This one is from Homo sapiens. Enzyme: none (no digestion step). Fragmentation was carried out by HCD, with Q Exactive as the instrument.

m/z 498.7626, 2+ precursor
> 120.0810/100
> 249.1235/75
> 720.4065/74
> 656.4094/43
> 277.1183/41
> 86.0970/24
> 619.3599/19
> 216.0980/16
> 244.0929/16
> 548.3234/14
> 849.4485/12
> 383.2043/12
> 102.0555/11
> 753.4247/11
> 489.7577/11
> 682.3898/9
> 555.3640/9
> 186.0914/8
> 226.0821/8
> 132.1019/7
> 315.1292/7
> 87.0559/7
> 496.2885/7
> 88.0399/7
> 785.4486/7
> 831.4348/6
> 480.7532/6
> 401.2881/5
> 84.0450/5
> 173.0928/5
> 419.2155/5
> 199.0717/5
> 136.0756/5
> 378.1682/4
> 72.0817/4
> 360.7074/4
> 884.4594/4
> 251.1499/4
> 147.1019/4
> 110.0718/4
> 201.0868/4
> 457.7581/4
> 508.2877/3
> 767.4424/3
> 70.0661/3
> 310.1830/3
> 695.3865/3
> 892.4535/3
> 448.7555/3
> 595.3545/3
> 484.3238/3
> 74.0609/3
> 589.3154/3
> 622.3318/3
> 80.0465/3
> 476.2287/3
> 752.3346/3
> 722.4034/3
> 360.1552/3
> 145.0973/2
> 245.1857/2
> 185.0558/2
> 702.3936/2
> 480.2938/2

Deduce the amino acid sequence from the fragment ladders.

Precursor (2+) at m/z 498.7626: neutral mass 995.511 Da.

Reading the y ions from the C-terminus, with water plus a proton (19.018) as the start:
y1 132.1019: +113.0841 = L/I
y2 245.1857: +113.0838 = L/I
y3 401.2881: +156.1024 = R
y4 548.3234: +147.0353 = M(+15.99)
y5 619.3599: +71.0365 = A
y6 720.4065: +101.0466 = T
y7 849.4485: +129.0420 = E
The gap from the last y ion to the whole peptide (MH+) is 147.07, which corresponds to F

b ladder as read from the N-terminus, with a proton (1.007) as the base:
b2 277.1183: +276.1110 = a gap that could be E + F
b3 378.1682: +101.0499 = T
b? 752.3346: +374.1664 = a stretch of undetermined residues
From: last b ion; to: whole peptide (MH+ - H2O); difference: 226.17 = perhaps L/I + L/I

Answer: the peptide is FETAM(ox)RLL, with calculated mass 995.511 Da. Telling L from I takes more than these masses.

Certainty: 0.99
Annotated peaks: 74.0609 (imm T) | 84.0450 (imm E-18) | 86.0970 (imm L/I) | 102.0555 (imm E) | 120.0810 (imm F) | 132.1019 (y1) | 145.0973 (TA-28 internal) | 173.0928 (TA internal) | 245.1857 (y2) | 249.1235 (a2) | 277.1183 (b2) | 310.1830 (y5^2) | 360.1552 (b3-18) | 360.7074 (y6^2) | 378.1682 (b3) | 401.2881 (y3) | 476.2287 (TAM(ox)R internal) | 484.3238 (y4-64) | 489.7577 (p-18^2) | 548.3234 (y4) | 555.3640 (y5-64) | 619.3599 (y5) | 656.4094 (y6-64) | 702.3936 (y6-18) | 720.4065 (y6) | 752.3346 (b6) | 785.4486 (y7-64) | 831.4348 (y7-18) | 849.4485 (y7)
Probably mixed in: NEASVLHNL [z=2] - 244.0929 (b2) | 315.1292 (b3) | 383.2043 (y3) | 496.2885 (y4) | 595.3545 (y5) | 682.3898 (y6) | 753.4247 (y7)